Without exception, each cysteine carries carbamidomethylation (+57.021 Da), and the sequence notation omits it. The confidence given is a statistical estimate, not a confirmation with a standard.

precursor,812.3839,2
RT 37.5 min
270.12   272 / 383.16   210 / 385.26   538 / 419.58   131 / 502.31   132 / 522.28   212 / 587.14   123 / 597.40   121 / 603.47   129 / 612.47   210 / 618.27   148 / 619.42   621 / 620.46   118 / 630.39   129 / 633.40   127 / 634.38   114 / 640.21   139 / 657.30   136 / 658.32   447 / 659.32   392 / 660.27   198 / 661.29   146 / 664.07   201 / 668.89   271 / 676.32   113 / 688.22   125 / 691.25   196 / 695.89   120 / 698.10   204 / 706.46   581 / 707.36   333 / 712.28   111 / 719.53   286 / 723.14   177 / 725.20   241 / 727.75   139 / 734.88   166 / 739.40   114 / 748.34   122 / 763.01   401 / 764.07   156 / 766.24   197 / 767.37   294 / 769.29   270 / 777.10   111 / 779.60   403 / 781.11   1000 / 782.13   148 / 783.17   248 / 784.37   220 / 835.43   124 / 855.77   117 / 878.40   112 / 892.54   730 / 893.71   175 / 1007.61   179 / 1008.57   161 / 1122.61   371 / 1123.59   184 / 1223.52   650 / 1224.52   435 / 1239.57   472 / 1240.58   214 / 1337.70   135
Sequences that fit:
- [Formyl]-SATITDDGESPHPLR, 85%
Mods: formylation on the N-terminus
Calculated mass: 1622.7536 Da
Precursor mass error: -0.2 ppm
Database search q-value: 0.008
Taxon: Trypanosoma cruzi
Precursor neutral mass: 1622.753 Da
Order not fixed by the main ion series: S1-A2, T3-I4, P13-R15
Ion assignments:
270.12   272 b3-H2O / 383.16   210 b4-H2O / 385.26   538 y3 / 419.58   131 ? / 502.31   132 b5 / 522.28   212 y4 / 587.14   123 ? / 597.40   121 ? / 603.47   129 ? / 612.47   210 y11++ / 618.27   148 ? / 619.42   621 y5 / 620.46   118 y5 iso1 / 630.39   129 ? / 633.40   127 ? / 634.38   114 ? / 640.21   139 ? / 657.30   136 ? / 658.32   447 ? / 659.32   392 ? / 660.27   198 ? / 661.29   146 ? / 664.07   201 ? / 668.89   271 y12++ or b13++ / 676.32   113 ? / 688.22   125 ? / 691.25   196 ? / 695.89   120 ? / 698.10   204 ? / 706.46   581 y6 / 707.36   333 y6 iso1 / 712.28   111 ? / 719.53   286 y13++ / 723.14   177 ? / 725.20   241 ? / 727.75   139 ? / 734.88   166 ? / 739.40   114 ? / 748.34   122 ? / 763.01   401 ? / 764.07   156 ? / 766.24   197 ? / 767.37   294 ? / 769.29   270 ? / 777.10   111 ? / 779.60   403 ? / 781.11   1000 ? / 782.13   148 ? / 783.17   248 ? / 784.37   220 ? / 835.43   124 y7 / 855.77   117 ? / 878.40   112 ? / 892.54   730 y8 / 893.71   175 y8 iso1 / 1007.61   179 y9 / 1008.57   161 ? / 1122.61   371 y10 / 1123.59   184 y10 iso1 / 1223.52   650 y11 / 1224.52   435 y11 iso1 / 1239.57   472 b12 / 1240.58   214 b12 iso1 / 1337.70   135 ?

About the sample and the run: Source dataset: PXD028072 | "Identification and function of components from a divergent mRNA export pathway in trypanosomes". This sample is of Trypanosoma cruzi Dm28c origin. Enzyme: trypsin. Instrument: LTQ Orbitrap XL ETD. The fragment scans are low resolution (about ±0.5 m/z).